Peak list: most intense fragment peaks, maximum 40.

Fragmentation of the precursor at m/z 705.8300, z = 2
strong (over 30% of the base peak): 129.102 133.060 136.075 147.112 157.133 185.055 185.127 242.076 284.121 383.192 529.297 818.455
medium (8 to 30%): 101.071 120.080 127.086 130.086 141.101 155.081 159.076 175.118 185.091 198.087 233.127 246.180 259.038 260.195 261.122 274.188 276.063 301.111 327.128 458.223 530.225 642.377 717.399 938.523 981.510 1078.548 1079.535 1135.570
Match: DC(+57.02)GPYTSLQEIK
Confidence: fairly high, 90%
Modified residues: carbamidomethylation on C2 | Formula: C60H95N15O22S | Theoretical neutral mass: 1409.6497 Da | Precursor mass error: -3.0 ppm | Protein: Trigger factor (tig, A0A0K2G6S9) | Taxon: Nitrospira moscoviensis | Neutral mass: 1409.645 Da
Explained peaks: 136.075: imm. Y, 818.455: y7, 129.102: y1-H2O, 147.112: y1, 130.086: y1-NH3, 276.063: b2, 260.195: y2, 101.071: imm. Q, 981.510: y8

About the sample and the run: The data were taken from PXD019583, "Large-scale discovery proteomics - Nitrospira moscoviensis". Taxon: Nitrospira moscoviensis. The sample: run type: fraction series; strain: M-1; genome: NZ_CP011801.1; material: cells; medium: NOB mineral salts medium with nitrite; setting: membrane bioreactor, steady state; extract: soluble protein fraction, high pH reversed-phase fractionated; fraction: high pH fraction 3. Protease used: trypsin. Instrument | Q Exactive.